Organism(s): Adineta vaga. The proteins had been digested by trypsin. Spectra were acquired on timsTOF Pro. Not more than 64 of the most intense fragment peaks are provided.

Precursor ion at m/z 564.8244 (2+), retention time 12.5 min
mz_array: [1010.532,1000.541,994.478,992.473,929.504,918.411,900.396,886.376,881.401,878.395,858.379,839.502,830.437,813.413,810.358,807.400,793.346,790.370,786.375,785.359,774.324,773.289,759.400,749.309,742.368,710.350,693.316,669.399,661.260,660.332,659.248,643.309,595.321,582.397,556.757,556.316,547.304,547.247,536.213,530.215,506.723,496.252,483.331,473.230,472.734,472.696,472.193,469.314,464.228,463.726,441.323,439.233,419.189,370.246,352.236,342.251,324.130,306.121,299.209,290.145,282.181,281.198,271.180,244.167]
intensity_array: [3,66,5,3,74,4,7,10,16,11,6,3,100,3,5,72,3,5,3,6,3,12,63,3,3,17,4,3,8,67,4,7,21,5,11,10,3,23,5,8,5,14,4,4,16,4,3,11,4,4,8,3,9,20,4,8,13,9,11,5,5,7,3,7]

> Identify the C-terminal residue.
Arginine, symbol R.

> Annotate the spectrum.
[(281.198, "b3-H2O"), (282.181, "b3-NH3"), (290.145, "y2"), (299.209, "b3"), (342.251, "a4"), (352.236, "b4-H2O"), (370.246, "b4"), (419.189, "y3"), (469.314, "b5"), (547.247, "y4"), (582.397, "b6"), (643.309, "y5-NH3"), (660.332, "y5"), (742.368, "y6-NH3"), (759.400, "y6"), (813.413, "y7-NH3"), (830.437, "y7"), (839.502, "b8"), (929.504, "y8"), (1000.541, "y9")]

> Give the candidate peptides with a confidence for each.
KAVAVLQEDR [99%]
Likely co-fragmented peptide: ADHPDVGTYR, 2+, precursor 565.77. Ions: b3 324.130, y3 439.233, y4 496.252, b5 536.213, y5 595.321, y6 710.350, b8 793.346, y7 807.400